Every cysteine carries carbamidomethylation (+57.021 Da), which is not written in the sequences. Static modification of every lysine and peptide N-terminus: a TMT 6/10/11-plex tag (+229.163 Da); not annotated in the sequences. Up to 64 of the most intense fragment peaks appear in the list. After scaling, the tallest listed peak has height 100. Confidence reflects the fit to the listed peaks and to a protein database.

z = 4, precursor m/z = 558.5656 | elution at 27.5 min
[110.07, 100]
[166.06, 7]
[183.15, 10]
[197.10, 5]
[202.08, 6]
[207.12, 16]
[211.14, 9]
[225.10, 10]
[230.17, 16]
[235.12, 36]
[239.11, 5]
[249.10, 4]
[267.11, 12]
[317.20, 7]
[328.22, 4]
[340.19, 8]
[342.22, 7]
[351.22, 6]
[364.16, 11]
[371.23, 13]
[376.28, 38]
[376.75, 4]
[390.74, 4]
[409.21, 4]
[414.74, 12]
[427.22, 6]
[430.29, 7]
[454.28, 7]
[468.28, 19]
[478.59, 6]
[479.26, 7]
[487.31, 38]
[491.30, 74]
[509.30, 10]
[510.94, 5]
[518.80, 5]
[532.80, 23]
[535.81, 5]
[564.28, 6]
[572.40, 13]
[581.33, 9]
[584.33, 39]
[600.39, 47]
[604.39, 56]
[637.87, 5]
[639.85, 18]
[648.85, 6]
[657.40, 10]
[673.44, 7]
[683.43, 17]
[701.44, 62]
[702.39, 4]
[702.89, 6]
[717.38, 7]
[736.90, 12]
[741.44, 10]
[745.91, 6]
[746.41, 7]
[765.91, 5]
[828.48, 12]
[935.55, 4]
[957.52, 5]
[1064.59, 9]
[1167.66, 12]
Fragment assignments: 376.28: y1 +K | 491.30: y2 +D | 604.39: y3 +I | 741.44: y4 +H | 371.23: y4 2+ | 828.48: y5 +S | 414.74: y5 2+ | 957.52: y6 +E | 479.26: y6 2+ | 535.81: y7 2+ +L | 1167.66: y8 +P | 584.33: y8 2+ | 648.85: y9 2+ +E | 717.38: y10 2+ +H | 478.59: y10 3+ | 765.91: y11 2+ +P | 510.94: y11 3+ | 317.20: b1 +S | 430.29: b2 +I | 487.31: b3 +G | 600.39: b4 +L | 701.44: b5 +T | 935.55: b7 +PH | 468.28: b7 2+ | 1064.59: b8 +E | 532.80: b8 2+ | 581.33: b9 2+ +P | 637.87: b10 2+ +L | 702.39: b11 2+ +E | 745.91: b12 2+ +S | 639.85: y9-H2O 2+ | 683.43: b5-H2O | 736.90: b12-H2O 2+ | 572.40: a4 | 673.44: a5 | 183.15: int. PL-CO | 197.10: int. SH-CO | 207.12: int. PH-CO | 211.14: int. PL | 225.10: int. SH | 235.12: int. PH | 239.11: int. HE-CO | 249.10: int. HE-H2O | 267.11: int. HE | 340.19: int. EPL | 364.16: int. PHE | 427.22: int. PLES | 564.28: int. PLESH | 110.07: immonium H | 230.17: tag ion | 702.89: b11 2+ iso1 | 746.41: b12 2+ iso1
Sequence: SIGLTPHEPLESHIDK, 0.99
Mods: only the fixed ones
Precursor error: -1.4 ppm
Cleavages seen: 15 of 15
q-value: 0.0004
Measured neutral mass: 2230.233 Da
Specificity: one end was not made by the enzyme
Order taken from the database: none

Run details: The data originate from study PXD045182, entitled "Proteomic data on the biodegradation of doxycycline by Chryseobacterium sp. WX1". Biological source: Chryseobacterium sp. P567. Experimental condition: strain: WX1; material: cells; time: 24 h; medium: doxycycline degradation medium. The digestion used trypsin. How were the spectra acquired? On Orbitrap Exploris 480, using HCD.